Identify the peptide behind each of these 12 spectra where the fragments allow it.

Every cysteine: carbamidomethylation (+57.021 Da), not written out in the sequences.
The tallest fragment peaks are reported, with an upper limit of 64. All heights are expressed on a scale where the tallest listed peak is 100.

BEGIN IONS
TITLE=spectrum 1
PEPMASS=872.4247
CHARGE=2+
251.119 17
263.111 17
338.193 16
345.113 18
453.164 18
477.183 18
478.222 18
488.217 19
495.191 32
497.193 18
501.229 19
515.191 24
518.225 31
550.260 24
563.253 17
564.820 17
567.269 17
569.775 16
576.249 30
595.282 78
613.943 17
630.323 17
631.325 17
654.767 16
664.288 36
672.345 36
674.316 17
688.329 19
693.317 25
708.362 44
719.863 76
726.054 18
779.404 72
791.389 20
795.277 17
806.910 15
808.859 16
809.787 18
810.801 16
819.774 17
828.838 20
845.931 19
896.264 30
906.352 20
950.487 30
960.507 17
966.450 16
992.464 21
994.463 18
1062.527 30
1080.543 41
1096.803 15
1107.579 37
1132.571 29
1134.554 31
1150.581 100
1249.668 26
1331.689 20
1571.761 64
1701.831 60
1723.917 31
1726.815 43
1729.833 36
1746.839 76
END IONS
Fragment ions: y4 at 595.28, y5 at 708.36, y6 at 779.40, y7 at 950.49, y9 at 1150.58, y10 at 1249.67, b4 at 495.19, y8-NH3 at 1062.53, y9-H2O at 1132.57, b4-H2O at 477.18, b5-H2O at 576.25, a2 at 251.12
Candidate sequences:
- FMDTVAEK[+43.0058]ALQEYR 0.40

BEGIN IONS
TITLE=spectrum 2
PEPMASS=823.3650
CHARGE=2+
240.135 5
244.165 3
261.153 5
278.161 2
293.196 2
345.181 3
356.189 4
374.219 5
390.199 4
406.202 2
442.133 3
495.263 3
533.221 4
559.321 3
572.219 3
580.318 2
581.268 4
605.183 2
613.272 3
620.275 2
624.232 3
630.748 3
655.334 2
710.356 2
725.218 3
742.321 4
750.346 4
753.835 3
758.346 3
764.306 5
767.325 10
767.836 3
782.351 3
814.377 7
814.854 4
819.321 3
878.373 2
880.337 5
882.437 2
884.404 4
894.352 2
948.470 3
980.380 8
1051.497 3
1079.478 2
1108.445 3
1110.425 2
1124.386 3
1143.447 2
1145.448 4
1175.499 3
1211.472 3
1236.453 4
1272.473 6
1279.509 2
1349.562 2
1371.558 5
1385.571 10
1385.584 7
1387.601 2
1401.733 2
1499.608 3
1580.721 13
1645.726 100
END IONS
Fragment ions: y6 at 764.31, y8 at 980.38, y9 at 1143.45, y9²⁺ at 572.22, y10 at 1272.47, y11 at 1385.57, b7 at 882.44, b12 at 1499.61, precursor-NH3²⁺ at 814.85, precursor at 1645.73
Candidate sequences:
- LFLEYTDSSYEEK with a sodium ion in place of a proton (+21.982 Da) (unlocalised) 0.40

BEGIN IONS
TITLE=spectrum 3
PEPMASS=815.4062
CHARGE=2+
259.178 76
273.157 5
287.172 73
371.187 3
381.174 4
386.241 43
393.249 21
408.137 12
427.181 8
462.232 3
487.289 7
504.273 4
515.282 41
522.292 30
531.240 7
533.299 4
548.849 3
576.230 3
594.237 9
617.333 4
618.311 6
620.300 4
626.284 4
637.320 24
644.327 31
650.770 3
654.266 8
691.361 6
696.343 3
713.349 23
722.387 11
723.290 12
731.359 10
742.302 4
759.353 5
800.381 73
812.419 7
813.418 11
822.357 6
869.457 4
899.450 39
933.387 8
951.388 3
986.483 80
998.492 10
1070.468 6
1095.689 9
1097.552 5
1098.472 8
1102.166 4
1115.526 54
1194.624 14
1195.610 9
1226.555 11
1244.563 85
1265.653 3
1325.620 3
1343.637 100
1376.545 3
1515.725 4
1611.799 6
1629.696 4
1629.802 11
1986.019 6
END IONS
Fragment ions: y3 at 393.25, y4 at 522.29, y5 at 637.32, y6 at 800.38, y7 at 899.45, y8 at 986.48, y9 at 1115.53, y10 at 1244.56, y11 at 1343.64, b2 at 287.17, b3 at 386.24, b4 at 515.28, b5 at 644.33, b6 at 731.36, y4-H2O at 504.27, y5-NH3 at 620.30, y10-H2O at 1226.56, y11-H2O at 1325.62, b6-H2O at 713.35, b7-H2O at 812.42, a2 at 259.18, a4 at 487.29, precursor at 1629.80, internal YDE at 408.14
Candidate sequences:
- [+26.0157]-IFVEESVYDEFVK 0.90
PTMs: an acetaldehyde adduct on the N-terminus
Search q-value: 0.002
Protein: Aldehyde dehydrogenase 1A1 (Aldh1a1, P24549)
Order not shown by the fragments: I1-F2, F11-K13

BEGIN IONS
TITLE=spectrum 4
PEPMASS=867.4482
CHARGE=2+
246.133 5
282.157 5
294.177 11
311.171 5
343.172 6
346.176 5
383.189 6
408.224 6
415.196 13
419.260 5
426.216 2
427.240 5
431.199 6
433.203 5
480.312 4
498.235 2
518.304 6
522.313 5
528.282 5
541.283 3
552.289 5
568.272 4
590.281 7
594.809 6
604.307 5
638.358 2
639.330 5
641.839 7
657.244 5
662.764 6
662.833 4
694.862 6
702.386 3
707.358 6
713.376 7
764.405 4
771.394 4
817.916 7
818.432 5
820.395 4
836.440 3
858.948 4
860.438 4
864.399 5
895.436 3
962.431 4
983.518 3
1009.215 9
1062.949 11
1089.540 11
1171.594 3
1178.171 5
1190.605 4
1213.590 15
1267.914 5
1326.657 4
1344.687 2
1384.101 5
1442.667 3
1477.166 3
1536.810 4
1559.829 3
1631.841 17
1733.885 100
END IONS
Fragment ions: y2 at 294.18, y3 at 408.22, y9 at 1089.54, y10²⁺ at 594.81, y12²⁺ at 694.86, b3 at 346.18, b4 at 433.20, b7 at 702.39, b11 at 1213.59, b12 at 1326.66, y10-NH3 at 1171.59, b4-H2O at 415.20, b5-H2O at 528.28, precursor-NH3²⁺ at 858.95, precursor at 1733.89
Candidate sequences:
- TPFSLVGNVFELNFK with a sodium ion in place of a proton (+21.982 Da) (unlocalised) 0.90
Protein: Dolichyl-diphosphooligosaccharide--protein glycosyltransferase subunit 2 (Rpn2, Q9DBG6)

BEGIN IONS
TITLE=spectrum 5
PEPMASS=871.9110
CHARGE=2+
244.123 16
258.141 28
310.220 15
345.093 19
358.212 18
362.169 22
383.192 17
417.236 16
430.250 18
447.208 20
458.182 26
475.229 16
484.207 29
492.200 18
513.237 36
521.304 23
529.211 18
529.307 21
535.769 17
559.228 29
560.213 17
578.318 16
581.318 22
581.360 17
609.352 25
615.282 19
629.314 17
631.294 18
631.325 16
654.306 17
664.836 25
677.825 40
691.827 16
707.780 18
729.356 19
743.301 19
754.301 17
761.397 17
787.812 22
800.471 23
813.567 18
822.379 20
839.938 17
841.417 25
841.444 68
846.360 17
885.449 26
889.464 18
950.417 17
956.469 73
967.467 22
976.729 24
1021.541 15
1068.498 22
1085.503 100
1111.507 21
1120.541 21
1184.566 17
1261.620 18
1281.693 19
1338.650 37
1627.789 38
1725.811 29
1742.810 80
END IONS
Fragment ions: y5 at 581.32, y7 at 841.44, y8 at 956.47, y9 at 1085.50, y10 at 1184.57, b5 at 458.18, b6 at 559.23, y9-NH3 at 1068.50, y12-H2O²⁺ at 691.83, a3 at 258.14, internal PYT at 362.17
Candidate sequences:
- GDIGDTVEDPYTSFVK 0.90
PTMs: none
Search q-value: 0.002
Protein: Cofilin-2 (Cfl2, P45591)
Order not shown by the fragments: G1-D5, P10-Y11, T12-K16

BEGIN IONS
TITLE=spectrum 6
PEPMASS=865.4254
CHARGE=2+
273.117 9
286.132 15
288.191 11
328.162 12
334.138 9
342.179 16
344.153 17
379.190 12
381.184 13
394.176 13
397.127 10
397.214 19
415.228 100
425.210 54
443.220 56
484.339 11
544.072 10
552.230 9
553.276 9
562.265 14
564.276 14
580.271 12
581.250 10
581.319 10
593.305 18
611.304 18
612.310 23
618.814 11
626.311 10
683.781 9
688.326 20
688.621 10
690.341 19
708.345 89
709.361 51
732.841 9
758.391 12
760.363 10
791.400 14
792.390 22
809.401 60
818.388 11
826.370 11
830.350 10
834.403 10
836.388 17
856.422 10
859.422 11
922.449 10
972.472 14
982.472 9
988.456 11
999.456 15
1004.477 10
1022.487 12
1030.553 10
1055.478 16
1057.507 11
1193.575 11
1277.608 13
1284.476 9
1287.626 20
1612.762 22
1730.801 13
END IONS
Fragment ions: y7 at 708.35, y8 at 809.40, y9 at 972.47, y12 at 1287.63, b5 at 344.15, b6 at 443.22, b8 at 611.30, b9 at 758.39, b11 at 1022.49, b14 at 1277.61, y7-H2O at 690.34, y8-H2O at 791.40, b6-H2O at 425.21, b8-H2O at 593.31, b11-H2O at 1004.48, a6 at 415.23, precursor-H2O²⁺ at 856.42, internal GGTG at 273.12, internal PAFYT at 580.27
Candidate sequences:
- AGGTGVPAFYTPTGYGTL 0.90
PTMs: none
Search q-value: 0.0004
Protein: Succinyl-CoA:3-ketoacid coenzyme A transferase 2A, mitochondrial (Oxct2a, Q9JJN4)
Order not shown by the fragments: A1-G5, P7-A8, P12-G14, Y15-L18

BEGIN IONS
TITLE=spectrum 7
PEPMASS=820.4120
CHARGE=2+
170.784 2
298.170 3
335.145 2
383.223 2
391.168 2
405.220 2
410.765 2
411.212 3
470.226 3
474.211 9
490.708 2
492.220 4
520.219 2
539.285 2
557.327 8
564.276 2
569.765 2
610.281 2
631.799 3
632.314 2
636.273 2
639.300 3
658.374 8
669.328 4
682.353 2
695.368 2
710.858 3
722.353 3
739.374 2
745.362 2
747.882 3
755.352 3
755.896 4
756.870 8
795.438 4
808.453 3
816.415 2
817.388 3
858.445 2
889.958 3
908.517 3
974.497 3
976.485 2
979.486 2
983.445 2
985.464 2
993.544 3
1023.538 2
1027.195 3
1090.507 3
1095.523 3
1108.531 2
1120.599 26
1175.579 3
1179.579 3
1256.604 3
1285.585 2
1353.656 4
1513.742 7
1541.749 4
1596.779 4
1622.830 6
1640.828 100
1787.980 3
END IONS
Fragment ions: y5 at 557.33, y6 at 658.37, y7 at 795.44, y8 at 908.52, y9 at 1023.54, y10 at 1120.60, y12²⁺ at 682.35, y13²⁺ at 755.90, b4 at 520.22
Candidate sequences:
- EFGWPDLHTPALEK 0.99
PTMs: none
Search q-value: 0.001
Protein: Tensin-1 (Tns1, E9Q0S6)
Order not shown by the fragments: G3-W4, P10-K14

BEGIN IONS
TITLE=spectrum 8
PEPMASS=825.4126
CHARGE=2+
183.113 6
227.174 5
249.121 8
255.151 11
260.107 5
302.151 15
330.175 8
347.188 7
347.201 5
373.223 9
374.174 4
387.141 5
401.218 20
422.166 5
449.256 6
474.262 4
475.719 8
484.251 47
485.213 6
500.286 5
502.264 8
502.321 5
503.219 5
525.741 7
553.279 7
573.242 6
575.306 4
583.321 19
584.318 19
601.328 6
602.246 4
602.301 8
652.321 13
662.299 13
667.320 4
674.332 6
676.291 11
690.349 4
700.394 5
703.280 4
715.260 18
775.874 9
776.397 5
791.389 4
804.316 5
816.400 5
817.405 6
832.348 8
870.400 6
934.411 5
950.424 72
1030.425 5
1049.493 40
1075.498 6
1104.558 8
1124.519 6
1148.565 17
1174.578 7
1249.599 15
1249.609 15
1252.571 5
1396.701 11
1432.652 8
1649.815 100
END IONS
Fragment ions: y3 at 347.19, y6 at 662.30, y8 at 950.42, y8²⁺ at 475.72, y9 at 1049.49, y10 at 1148.57, y11 at 1249.61, y12 at 1396.70, b2 at 183.11, b4 at 401.22, b5 at 502.26, b6 at 601.33, b7 at 700.39, b11 at 1174.58, b12²⁺ at 652.32, b13 at 1432.65, b5-H2O at 484.25, b6-H2O at 583.32, a4 at 373.22, precursor-H2O²⁺ at 816.40, precursor at 1649.82, internal VC at 260.11
Candidate sequences:
- [+26.0157]-VGAFTVVCKDAEEAK 0.60

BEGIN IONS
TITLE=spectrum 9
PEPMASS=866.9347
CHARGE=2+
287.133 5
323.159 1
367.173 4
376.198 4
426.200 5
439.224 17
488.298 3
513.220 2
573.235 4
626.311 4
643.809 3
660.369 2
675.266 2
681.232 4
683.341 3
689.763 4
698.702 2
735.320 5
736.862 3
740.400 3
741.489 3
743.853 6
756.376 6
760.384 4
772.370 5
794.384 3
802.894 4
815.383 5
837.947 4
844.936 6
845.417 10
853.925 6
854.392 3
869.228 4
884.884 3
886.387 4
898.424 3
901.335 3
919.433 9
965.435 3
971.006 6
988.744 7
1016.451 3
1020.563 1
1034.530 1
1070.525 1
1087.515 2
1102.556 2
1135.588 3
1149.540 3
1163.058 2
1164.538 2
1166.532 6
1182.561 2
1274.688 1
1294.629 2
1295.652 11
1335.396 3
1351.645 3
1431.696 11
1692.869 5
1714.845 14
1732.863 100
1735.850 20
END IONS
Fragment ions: y4 at 513.22, y5 at 626.31, y11 at 1294.63, y12 at 1431.70, b4 at 439.22
Candidate sequences:
- TLSHPQQMALLDQTK and a sodium ion in place of a proton (+21.982 Da), position not fixed by the fragments 0.30

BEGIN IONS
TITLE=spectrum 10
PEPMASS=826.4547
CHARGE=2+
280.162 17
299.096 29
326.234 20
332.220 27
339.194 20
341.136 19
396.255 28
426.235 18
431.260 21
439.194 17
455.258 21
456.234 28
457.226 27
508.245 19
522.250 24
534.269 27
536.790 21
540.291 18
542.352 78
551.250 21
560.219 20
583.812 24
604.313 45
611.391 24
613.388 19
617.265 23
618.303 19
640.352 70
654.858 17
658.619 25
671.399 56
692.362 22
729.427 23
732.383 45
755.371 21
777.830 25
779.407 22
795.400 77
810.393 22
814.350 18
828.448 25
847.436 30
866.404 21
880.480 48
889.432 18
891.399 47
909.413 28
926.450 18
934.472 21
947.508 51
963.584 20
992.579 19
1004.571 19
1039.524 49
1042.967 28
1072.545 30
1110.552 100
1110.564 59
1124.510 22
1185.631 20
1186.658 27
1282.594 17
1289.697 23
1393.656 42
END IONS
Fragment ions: y3 at 332.22, y5 at 542.35, y6 at 613.39, b7 at 795.40, b8 at 926.45, b9 at 1039.52, b10 at 1110.56, b5-NH3 at 551.25, b8-NH3 at 909.41
Candidate sequences:
- INQDPQVMLAPLISI 0.80

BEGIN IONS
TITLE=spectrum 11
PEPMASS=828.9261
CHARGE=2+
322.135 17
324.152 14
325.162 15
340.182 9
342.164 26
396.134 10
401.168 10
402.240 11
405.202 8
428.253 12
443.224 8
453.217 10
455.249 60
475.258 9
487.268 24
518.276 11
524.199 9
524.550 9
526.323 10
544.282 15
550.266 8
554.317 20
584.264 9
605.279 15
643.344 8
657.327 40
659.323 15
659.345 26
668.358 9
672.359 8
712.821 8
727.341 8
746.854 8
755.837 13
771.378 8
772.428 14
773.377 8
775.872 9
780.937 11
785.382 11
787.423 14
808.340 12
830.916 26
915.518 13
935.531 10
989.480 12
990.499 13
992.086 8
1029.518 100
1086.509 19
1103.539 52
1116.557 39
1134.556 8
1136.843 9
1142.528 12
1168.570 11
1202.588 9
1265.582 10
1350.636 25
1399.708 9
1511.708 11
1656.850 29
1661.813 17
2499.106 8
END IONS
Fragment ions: y3 at 405.20, y4 at 518.28, y8 at 989.48, y9 at 1103.54, y10 at 1202.59, b3 at 342.16, b4 at 455.25, b5 at 554.32, b6 at 668.36, y9-NH3 at 1086.51, b3-H2O at 324.15, a5 at 526.32
Candidate sequences:
- [+26.0157]-VTDLVNQQQSLEEK 0.40

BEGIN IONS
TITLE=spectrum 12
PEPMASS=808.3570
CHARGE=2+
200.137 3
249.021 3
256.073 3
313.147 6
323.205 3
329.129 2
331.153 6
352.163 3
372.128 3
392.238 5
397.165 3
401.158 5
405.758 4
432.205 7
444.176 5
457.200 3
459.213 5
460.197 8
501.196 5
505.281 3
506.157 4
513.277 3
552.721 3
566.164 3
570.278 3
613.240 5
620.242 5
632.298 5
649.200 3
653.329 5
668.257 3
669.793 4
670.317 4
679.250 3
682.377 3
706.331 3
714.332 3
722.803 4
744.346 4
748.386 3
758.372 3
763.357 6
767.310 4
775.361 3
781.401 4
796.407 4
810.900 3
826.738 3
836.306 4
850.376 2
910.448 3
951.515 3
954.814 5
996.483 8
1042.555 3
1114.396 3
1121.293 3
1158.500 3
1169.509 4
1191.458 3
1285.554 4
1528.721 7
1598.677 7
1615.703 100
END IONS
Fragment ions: y4 at 505.28, y8 at 996.48, y10 at 1285.55, b4 at 460.20, b5 at 620.24, b7 at 836.31, b10²⁺ at 613.24, b11²⁺ at 669.79, b3-H2O at 313.15, precursor at 1615.70
Candidate sequences:
- SKDECSEFQNLMK 0.75

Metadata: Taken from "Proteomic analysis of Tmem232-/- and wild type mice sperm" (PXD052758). The sample comes from Mus musculus. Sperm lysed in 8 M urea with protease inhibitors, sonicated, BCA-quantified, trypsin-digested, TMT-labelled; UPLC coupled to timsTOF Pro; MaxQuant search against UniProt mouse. The digest was prepared with trypsin. Spectrometer: timsTOF Pro. Fragment m/z values are singly charged equivalents where a charge could be assigned, and as recorded otherwise.